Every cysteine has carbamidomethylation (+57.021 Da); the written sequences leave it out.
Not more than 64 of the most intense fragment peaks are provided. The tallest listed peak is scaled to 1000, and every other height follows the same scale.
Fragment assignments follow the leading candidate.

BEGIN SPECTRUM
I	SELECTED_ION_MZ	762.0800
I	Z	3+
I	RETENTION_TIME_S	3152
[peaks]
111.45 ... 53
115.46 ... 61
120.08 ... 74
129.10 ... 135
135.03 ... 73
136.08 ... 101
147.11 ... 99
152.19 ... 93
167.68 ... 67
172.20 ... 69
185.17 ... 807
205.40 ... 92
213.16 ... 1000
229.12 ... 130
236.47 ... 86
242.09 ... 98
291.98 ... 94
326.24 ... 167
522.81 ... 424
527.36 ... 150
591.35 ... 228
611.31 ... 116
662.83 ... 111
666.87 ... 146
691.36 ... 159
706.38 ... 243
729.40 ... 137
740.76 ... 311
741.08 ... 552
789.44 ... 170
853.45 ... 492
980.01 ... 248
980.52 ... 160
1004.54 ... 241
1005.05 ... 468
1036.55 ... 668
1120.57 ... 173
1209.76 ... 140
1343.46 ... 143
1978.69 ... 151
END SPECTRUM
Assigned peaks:
| m/z | ion |
|---|---|
| 120.08 | Imm-F |
| 129.10 | y1-H2O |
| 136.08 | Imm-Y |
| 147.11 | y1 |
| 185.17 | a2 |
| 213.16 | b2 |
| 326.24 | b3 |
| 527.36 | y5-CH4SO |
| 591.35 | y5 |
| 666.87 | b11^2 |
| 691.36 | y17^3 |
| 706.38 | y6 |
| 853.45 | y7 |
| 980.01 | y16^2 |
| 1004.54 | y17-CH4SO^2 |
| 1005.05 | y17-CH4SO^2 isotope |
| 1036.55 | y17^2 |
Assignment: VLLYVRKETDDVFDALM[Oxidation]LK
Assignment confidence: 0.90
Competing matches: none
Molecular formula: C104H170N24O31S; Bonds covered: 7 of 18; Source protein: Grainyhead-like protein 2 homolog (GRHL2, Q6ISB3); Residues: 538-556; Order not shown by the fragments: V1-L2, Y4-D11, A15-L18

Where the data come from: Source species: Homo sapiens. Proteins were cut into peptides with trypsin. The technique used to fragment the peptides was HCD.